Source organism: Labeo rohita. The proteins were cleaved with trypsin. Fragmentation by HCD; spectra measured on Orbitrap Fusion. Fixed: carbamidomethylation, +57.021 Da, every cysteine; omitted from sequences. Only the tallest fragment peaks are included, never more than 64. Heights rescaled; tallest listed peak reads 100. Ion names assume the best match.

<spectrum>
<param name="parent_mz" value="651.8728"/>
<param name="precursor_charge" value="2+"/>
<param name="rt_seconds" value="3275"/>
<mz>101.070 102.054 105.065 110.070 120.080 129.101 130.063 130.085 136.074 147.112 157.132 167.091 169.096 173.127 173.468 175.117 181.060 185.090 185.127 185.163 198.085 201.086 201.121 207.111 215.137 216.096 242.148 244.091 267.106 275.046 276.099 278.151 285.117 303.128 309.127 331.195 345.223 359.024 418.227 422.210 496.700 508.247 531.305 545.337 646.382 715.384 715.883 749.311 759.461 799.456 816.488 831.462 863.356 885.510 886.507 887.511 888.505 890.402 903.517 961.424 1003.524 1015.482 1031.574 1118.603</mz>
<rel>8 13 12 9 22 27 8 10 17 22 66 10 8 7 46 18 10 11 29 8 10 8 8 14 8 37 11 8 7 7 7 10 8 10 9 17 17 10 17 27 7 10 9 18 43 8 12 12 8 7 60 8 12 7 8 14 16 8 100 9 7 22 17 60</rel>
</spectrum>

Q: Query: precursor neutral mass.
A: The neutral mass is 1301.731 Da, from (m/z − 1.00728) × 2.

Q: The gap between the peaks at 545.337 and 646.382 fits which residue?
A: Gap 101.045: threonine (T), residue mass 101.048.

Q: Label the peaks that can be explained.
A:
y9 903.517
a2 157.132
y11 1118.603
y8 816.488
y6 646.382
int(SQ) 216.096
b2 185.127
y1 175.117
y5 545.337
y10 1031.574
y3 345.223
int(SQ-18) 198.085
int(SQS) 303.128
y7 759.461
int(LT) 215.137
int(IS) 201.121
int(SQS-18) 285.117
imm(Q) 101.070
y9-18+i 886.507
int(IS-28) 173.127
y9-18 885.510
y8-17 799.456

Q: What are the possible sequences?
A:
1) AISQSGLTTVGIR (confidence 99%)